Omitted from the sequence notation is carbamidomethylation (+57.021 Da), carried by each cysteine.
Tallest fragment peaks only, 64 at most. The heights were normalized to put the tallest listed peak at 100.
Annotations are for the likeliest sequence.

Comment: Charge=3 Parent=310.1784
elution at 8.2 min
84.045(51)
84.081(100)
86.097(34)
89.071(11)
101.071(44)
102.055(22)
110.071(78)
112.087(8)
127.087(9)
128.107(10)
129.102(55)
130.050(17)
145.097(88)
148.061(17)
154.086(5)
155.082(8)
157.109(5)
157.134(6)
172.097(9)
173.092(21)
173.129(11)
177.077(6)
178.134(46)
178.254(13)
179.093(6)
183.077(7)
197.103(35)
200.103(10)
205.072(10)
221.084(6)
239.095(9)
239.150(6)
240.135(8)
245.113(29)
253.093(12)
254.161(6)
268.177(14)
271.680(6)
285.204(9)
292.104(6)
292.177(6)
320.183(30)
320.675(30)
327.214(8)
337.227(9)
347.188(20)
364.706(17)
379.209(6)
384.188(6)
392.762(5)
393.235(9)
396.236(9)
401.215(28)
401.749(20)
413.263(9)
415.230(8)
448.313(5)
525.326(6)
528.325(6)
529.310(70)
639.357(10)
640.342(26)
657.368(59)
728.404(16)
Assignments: {"y1 +E": 148.061, "y2 +P": 245.113, "y3 +R": 401.215, "y4 +K": 529.310, "y5 +Q": 657.368, "y6 +A": 728.404, "y6^2+": 364.706, "y7^2+ +T": 415.230, "y1-18": 130.050, "y3-17": 384.188, "y5-18": 639.357, "y5-17": 640.342, "y5-18^2+": 320.183, "y5-17^2+": 320.675, "a2": 173.129, "int QKR": 413.263, "imm. E-18": 84.045, "imm. K-17": 84.081, "imm. Q": 101.071, "imm. E": 102.055, "imm. R-17": 112.087}
Leading candidate: VTAQKRPE (confidence 0.99)
Molecular formula: C39H69N13O13
Calculated mass: 927.5138 Da
Error: -0.4 ppm
Matched intensity: 48%
Backbone bonds with an ion: 7 of 7
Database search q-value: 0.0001
Source protein: U3 small nucleolar ribonucleoprotein protein MPP10 (MPHOSPH10, O00566)
Residues: 390-397
Residues the ladder does not order: none

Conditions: Sample: Homo sapiens. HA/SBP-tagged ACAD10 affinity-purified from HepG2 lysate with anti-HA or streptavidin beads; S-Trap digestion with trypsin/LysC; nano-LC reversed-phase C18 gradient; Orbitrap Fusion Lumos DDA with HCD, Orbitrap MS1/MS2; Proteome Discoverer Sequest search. The sample: material: cell lysate affinity pull-down; extract: anti-HA pull-down. MS/MS on Orbitrap Fusion Lumos, fragmentation by HCD.